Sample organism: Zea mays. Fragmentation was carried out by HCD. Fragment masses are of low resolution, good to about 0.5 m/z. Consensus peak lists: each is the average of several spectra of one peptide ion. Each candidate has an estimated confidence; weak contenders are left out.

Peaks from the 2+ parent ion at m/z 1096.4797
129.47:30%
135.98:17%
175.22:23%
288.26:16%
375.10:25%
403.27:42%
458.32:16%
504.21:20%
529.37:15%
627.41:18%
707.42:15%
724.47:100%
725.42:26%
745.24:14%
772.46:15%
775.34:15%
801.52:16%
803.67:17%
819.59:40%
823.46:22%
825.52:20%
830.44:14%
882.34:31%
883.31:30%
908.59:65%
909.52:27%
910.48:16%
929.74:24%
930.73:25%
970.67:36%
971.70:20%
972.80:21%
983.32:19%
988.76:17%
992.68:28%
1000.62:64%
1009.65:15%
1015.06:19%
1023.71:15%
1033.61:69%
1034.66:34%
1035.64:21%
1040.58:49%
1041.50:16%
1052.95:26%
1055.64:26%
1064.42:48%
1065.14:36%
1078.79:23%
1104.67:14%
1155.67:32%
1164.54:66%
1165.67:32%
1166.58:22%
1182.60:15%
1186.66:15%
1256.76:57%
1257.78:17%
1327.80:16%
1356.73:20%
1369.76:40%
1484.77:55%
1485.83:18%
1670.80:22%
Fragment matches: 175.22: y1, 403.27: y4, 627.41: y6, 724.47: y7, 825.52: y8, 1040.58: y10, 1155.67: y11, 1256.76: y12, 1369.76: y13, 1484.77: y14, 1670.80: y16, 972.80: y19++, 823.46: b8, 1009.65: b20++, 707.42: y7-NH3, 288.26: b3-H2O, 375.10: b4-H2O, 504.21: b5-H2O, 725.42: y7 isotope, 1041.50: y10 isotope, 1257.78: y12 isotope, 1485.83: y14 isotope
Rank 1: TM[Oxidation]GSESVDLTDNTTPSHGNGR [0.99]
Mods: oxidation on M2
Calculated mass: 2190.9448 Da
Matched intensity: 37%
Backbone bonds with an ion: 12 of 20
Stretches of unproven order: T1-M2, G3-E5, S6-V7, N12-T13, S16-H17, G18-G20